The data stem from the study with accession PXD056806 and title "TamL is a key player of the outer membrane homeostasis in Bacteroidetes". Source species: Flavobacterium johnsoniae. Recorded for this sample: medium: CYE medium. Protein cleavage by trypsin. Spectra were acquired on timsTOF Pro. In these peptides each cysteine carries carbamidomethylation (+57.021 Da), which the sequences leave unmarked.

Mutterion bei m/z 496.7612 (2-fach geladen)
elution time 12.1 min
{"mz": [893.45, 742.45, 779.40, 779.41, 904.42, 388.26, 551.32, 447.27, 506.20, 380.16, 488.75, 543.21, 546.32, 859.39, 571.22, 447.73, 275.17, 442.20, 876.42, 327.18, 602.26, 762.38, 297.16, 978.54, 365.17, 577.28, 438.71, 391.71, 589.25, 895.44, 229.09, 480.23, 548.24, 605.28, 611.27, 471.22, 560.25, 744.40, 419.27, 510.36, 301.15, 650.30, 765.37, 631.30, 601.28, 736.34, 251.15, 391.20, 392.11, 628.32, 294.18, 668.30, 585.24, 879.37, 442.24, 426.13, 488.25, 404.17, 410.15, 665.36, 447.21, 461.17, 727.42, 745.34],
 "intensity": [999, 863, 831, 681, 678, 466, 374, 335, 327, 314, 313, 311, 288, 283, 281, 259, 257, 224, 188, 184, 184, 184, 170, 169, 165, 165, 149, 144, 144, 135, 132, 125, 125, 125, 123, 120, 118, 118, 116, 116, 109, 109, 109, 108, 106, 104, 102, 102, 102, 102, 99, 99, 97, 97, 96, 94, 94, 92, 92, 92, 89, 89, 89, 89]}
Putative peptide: VNNNYIQK
Confidence in the match: 99%
Formula: C43H69N13O14
Mass error: -0.9 ppm
Intensity explained: 32%
Cleavages seen: 6 of 7
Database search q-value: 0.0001
Measured neutral mass: 991.508 Da
Order not fixed by the main ion series: Q7-K8
Ion assignments:
mz,ion
275.17,y2
388.26,y3
391.20,int(NYI)
438.71,y7-NH3²⁺
442.20,b4
488.25,precursor-NH3²⁺
506.20,int(NNNY)
551.32,y4
577.28,a5
605.28,b5
665.36,y5
762.38,y6-NH3
779.41,y6
876.42,y7-NH3
893.45,y7